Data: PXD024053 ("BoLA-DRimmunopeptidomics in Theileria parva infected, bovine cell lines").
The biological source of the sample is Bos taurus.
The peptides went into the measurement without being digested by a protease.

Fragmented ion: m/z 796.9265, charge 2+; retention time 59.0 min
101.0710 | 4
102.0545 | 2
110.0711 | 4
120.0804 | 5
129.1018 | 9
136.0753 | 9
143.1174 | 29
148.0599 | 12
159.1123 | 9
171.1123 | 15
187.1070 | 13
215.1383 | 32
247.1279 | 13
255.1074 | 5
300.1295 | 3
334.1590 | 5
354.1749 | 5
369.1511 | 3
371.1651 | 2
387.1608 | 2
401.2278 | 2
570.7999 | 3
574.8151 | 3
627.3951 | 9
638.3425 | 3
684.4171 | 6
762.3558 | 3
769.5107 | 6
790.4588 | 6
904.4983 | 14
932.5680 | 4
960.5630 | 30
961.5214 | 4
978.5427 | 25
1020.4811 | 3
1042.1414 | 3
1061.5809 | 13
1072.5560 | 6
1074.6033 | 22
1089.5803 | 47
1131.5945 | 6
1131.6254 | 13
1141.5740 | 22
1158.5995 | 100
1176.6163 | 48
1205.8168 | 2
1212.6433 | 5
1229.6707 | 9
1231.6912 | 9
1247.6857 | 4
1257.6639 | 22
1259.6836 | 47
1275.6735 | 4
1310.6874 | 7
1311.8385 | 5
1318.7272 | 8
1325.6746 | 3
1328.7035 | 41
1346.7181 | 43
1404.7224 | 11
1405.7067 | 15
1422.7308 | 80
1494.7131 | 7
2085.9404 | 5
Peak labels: y1 +E at 148.0599, y2 +V at 247.1279, y3 +S at 334.1590, y11 at 1325.6746, y12 +P at 1422.7308, b2 +AV at 171.1123, b6 at 684.4171, b8 +LY at 960.5630, b9 +N at 1074.6033, b10 +G at 1131.6254, b11 +Q at 1259.6836, b12 +S at 1346.7181, y12-H2O at 1404.7224, y12-NH3 at 1405.7067, b12-H2O at 1328.7035, a2 at 143.1174, a8 at 932.5680, a11 at 1231.6912, a12 at 1318.7272, internal-SV-CO at 159.1123, internal-SV at 187.1070, internal-NGQ at 300.1295, internal-NGQS at 387.1608, internal-PFR at 401.2278, internal-PFRIL at 627.3951, internal-PFRILY at 790.4588, imm Q at 101.0710, imm E at 102.0545, imm F at 120.0804, imm Y at 136.0753
Hits: {"AVPFRILYNGQSVE": "99%"}
Modified residues: none | Molecular formula: C73H113N19O21 | Theoretical neutral mass: 1591.8358 Da | Cleavages seen: 9 of 13 | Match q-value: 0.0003 | Protein match: Receptor-type tyrosine-protein phosphatase F (PTPRF, A7MBJ4) | Position in protein: 1032-1045 | Neutral mass: 1591.838 Da | Stretches of unproven order: A1-V2, F4-I6, L7-Y8